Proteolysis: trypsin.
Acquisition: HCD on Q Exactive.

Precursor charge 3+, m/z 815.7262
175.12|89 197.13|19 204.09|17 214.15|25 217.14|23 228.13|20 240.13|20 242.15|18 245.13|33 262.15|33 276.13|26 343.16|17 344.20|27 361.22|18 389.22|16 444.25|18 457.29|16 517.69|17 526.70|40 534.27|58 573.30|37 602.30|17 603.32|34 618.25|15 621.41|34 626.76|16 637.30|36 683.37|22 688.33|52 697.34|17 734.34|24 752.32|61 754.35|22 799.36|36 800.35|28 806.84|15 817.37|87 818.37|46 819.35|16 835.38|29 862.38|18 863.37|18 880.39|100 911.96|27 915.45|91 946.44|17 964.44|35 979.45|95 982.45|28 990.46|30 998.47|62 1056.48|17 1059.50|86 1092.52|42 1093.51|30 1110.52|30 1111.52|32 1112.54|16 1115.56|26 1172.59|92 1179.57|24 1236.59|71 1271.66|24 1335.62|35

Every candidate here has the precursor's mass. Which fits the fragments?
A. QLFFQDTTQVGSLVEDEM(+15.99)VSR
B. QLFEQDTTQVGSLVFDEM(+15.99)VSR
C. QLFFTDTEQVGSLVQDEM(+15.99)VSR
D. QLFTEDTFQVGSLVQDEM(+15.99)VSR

Option D. The b and y ion matches total 8 for A, 9 for B, 14 for C and 16 for D.

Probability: 99%
Explained peaks: 880.39 [y7] | 979.45 [y8] | 1172.59 [y11-CH4SO] | 915.45 [y8-CH4SO] | 175.12 [y1] | 817.37 [b7-H2O] | 1236.59 [y11] | 752.32 [y6] | 688.33 [y6-CH4SO] | 818.37 [b7-NH3] | 1092.52 [y9] | 573.30 [y5-CH4SO] | 637.30 [y5] | 1335.62 [b12-H2O] | 964.44 [b8-H2O] | 262.15 [y2] | 1111.52 [b9 isotope] | 1110.52 [b9] | 1093.51 [b9-NH3] | 835.38 [b7] | 982.45 [b8] | 1115.56 [y10-CH4SO] | 276.13 [internal FQ] | 214.15 [a2] | 1179.57 [y10] | 1271.66 [y12-CH4SO] | 734.34 [b6] | 228.13 [internal QV] | 862.38 [y7-H2O] | 444.25 [y4-CH4SO] | 361.22 [y3] | 863.37 [y7-NH3] | 242.15 [b2] | 343.16 [internal VQD] | 389.22 [b3]